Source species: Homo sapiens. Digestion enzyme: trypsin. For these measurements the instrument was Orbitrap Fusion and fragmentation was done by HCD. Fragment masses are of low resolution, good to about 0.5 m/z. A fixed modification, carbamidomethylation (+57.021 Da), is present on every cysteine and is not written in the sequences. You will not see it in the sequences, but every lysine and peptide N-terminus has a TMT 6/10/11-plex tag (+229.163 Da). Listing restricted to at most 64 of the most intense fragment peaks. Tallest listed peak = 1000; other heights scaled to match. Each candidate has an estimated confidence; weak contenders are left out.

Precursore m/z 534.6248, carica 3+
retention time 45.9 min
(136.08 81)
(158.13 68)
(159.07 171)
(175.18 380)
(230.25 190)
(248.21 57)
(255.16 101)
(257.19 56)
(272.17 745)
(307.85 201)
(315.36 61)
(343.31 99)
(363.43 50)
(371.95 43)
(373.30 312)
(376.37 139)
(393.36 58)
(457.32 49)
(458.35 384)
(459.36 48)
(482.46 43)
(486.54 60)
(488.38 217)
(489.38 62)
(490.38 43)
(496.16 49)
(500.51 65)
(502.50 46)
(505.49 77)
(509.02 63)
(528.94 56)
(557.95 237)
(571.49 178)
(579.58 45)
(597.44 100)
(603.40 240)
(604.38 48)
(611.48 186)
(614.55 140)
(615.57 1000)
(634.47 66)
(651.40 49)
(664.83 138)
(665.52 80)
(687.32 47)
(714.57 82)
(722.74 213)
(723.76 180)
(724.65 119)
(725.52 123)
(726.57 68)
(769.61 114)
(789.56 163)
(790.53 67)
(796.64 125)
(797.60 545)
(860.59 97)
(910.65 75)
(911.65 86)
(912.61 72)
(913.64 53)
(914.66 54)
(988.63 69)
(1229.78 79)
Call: IRDQAWDDVVR (confident)
Mods: only the fixed ones | Elemental formula: C67[13C]4H113N20[15N]O21 | Error: +0.1 ppm | Bonds covered: 9 of 10 | Source protein: U3 small nucleolar ribonucleoprotein protein MPP10 (MPHOSPH10, O00566) | Residues: 433-443 | Taxon: Homo sapiens | Precursor neutral mass: 1600.853 Da | Residues whose order the peaks leave open: R2-D3
Peaks accounted for:
m/z 175.18: y1+
m/z 373.30: y3+
m/z 488.38: y4+
m/z 603.40: y5+
m/z 789.56: y6+
m/z 860.59: y7+
m/z 988.63: y8+
m/z 343.31: b1+
m/z 614.55: b3+
m/z 307.85: b3++
m/z 371.95: b4++
m/z 500.51: b6++
m/z 557.95: b7++
m/z 1229.78: b8+
m/z 615.57: b8++
m/z 664.83: b9++
m/z 158.13: y1-NH3+
m/z 257.19: y2-NH3+
m/z 482.46: b2-NH3+
m/z 597.44: b3-NH3+
m/z 725.52: b4-NH3+
m/z 315.36: a1+
m/z 714.57: b10++ or a4+
m/z 159.07: immonium W
m/z 489.38: y4+ 13C
m/z 604.38: y5+ 13C
m/z 726.57: b4-NH3+ 13C
m/z 790.53: y6+ 13C